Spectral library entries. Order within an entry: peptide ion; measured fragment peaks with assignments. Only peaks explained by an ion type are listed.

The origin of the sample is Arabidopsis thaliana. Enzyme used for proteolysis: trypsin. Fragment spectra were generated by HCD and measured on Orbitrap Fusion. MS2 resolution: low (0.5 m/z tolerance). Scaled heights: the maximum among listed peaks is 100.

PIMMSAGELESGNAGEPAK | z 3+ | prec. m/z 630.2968
211.14 | 23 b2
218.19 | 12 y2
315.21 | 100 y3
342.21 | 28 b3
426.37 | 9 y4-H2O
444.54 | 8 y4
473.32 | 10 b4
501.42 | 34 y5
502.39 | 11 y5+i
560.40 | 10 b5
572.35 | 21 y6
668.58 | 8 y7-H2O
686.53 | 26 y7
687.50 | 10 y7+i
688.42 | 17 b7
689.39 | 9 b7+i
743.49 | 37 y8
744.50 | 13 y8+i
799.53 | 10 b8-H2O
817.51 | 67 b8
818.44 | 29 b8+i
830.62 | 79 y9
831.63 | 47 y9+i
930.61 | 13 b9
959.64 | 33 y10
960.67 | 25 y10+i
Reliability: 0.99

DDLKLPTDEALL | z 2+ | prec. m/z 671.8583
231.16 | 40 b2
245.22 | 64 y2
344.26 | 29 b3
454.31 | 20 b4-H2O
472.32 | 18 b4
514.32 | 39 b9²⁺
567.43 | 18 b5-H2O
585.42 | 63 b5
586.29 | 25 b5+i
661.47 | 19 y6
740.53 | 20 y7-H2O
758.62 | 27 y7
783.55 | 18 b7
898.62 | 40 b8
999.57 | 24 y9 or a9
1027.65 | 51 b9
1028.59 | 39 b9+i
1098.67 | 100 b10
1099.65 | 59 b10+i
Reliability: 0.99

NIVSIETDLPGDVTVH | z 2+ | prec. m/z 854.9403
200.35 | 47 a2
228.17 | 91 b2
255.24 | 10 y2
310.20 | 8 b3-NH3
327.29 | 39 b3
356.28 | 21 y3
357.25 | 7 y3+i
396.37 | 30 b4-H2O
414.41 | 8 b4
455.31 | 12 y4
509.46 | 12 b5-H2O
627.40 | 10 y6
639.39 | 5 b6-NH3
706.48 | 6 y7-H2O
724.47 | 100 y7
837.60 | 32 y8
838.61 | 17 y8+i
952.68 | 11 y9
953.69 | 6 y9+i
1053.70 | 21 y10
1054.63 | 15 y10+i
1164.73 | 6 y11-H2O
1182.71 | 21 y11
1183.73 | 19 y11+i
1254.76 | 6 b12
1295.90 | 5 y12
1382.90 | 23 y13
Reliability: 0.99

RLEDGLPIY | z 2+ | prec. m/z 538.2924
392.28 | 10 y3
393.27 | 2 y3+i
514.38 | 7 b4
515.36 | 2 b4+i
571.34 | 16 b5
572.43 | 5 b5+i
656.50 | 27 a6
667.49 | 2 b6-NH3
684.53 | 100 b6
685.63 | 37 b6+i
866.70 | 20 a8
894.69 | 22 b8
895.77 | 11 b8+i
Reliability: 0.99

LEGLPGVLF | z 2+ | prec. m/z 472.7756
243.11 | 30 b2
279.17 | 43 y2
300.21 | 100 b3
413.23 | 14 b4
435.22 | 15 y4
532.38 | 40 y5
567.41 | 21 b6
Reliability: 0.98

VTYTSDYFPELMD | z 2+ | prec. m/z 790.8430
201.20 | 24 b2
265.13 | 100 y2
378.30 | 17 y3
465.30 | 13 b4
604.39 | 68 y5
605.46 | 22 y5+i
649.32 | 14 b6-H2O
751.47 | 33 y6
812.49 | 31 b7-H2O
830.52 | 30 b7
959.58 | 53 b8-H2O
960.52 | 19 b8-H2O+i
977.65 | 42 b8
978.59 | 23 b8+i
1203.72 | 19 b10
Reliability: 0.99